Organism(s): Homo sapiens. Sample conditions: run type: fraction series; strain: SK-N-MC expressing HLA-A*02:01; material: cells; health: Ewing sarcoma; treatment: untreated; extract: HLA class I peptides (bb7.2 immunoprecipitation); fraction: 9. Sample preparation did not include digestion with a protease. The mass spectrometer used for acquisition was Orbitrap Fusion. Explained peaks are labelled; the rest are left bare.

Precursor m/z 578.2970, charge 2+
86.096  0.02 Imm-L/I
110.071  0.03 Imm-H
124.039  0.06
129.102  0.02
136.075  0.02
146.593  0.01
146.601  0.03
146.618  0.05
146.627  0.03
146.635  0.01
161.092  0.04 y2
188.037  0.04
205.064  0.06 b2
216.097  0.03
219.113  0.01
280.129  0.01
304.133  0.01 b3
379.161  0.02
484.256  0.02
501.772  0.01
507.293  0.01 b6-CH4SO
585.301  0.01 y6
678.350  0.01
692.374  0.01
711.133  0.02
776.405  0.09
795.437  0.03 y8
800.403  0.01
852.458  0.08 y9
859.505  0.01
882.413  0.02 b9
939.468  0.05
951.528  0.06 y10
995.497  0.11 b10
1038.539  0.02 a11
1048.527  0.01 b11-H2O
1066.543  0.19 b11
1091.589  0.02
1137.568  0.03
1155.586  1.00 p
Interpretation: GM(+15.99)VGPLHSSLAA [secure]
Error: +3.5 ppm | Cleavages seen: 7 of 11 | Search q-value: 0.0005 | Protein's organism: Homo sapiens